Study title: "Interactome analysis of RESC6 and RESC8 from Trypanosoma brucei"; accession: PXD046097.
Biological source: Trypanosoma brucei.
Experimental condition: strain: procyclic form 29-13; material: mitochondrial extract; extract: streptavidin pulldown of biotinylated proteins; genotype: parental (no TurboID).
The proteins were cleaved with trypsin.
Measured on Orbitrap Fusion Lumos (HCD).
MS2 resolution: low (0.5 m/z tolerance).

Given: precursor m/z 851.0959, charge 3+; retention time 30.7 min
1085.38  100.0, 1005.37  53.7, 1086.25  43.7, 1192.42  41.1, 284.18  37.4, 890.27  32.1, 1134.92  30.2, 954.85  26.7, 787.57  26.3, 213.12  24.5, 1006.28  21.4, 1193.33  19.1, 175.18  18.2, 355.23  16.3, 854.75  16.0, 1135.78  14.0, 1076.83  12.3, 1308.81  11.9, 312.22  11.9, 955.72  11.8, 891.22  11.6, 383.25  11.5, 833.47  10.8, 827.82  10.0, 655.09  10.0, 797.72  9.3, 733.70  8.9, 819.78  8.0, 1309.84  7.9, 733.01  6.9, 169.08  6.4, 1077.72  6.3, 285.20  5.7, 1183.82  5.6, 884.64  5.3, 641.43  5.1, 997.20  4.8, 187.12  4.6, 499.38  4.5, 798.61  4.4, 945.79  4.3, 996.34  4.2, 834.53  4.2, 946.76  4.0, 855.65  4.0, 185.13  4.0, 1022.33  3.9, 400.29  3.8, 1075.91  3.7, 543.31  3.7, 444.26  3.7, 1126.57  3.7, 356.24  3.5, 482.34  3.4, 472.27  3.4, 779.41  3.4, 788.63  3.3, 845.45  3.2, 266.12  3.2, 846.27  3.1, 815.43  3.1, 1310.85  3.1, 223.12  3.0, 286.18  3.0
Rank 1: APDVC(cam)TEANERPPTESGVAAPVKR
Assignment confidence: confident, 99%
Formula: C106H175N33O38S
Theoretical neutral mass: 2550.2496 Da
Matched intensity: 59%
Bond coverage: 14 of 23
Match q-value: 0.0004
Source protein: EF-hand domain-containing protein (Tb03.28C22.730, Q57WB3)
Species: Trypanosoma brucei
Observed mass: 2550.266 Da
Peak labels: 169.08 b2; 175.18 y1; 266.12 b3-H2O; 284.18 b3; 355.23 a4; 383.25 b4; 482.34 y4-NH3; 499.38 y4; 543.31 b5; 641.43 y6; 655.09 y13²⁺; 733.01 y14²⁺; 797.72 y15²⁺ or y8; 827.82 y23³⁺; 854.75 y16²⁺; 884.64 y9; 890.27 y17²⁺; 954.85 y18²⁺; 1005.37 y19²⁺; 1085.38 y20²⁺; 1134.92 y21²⁺; 1192.42 y22²⁺; 1308.81 y13; 1309.84 y13 isotope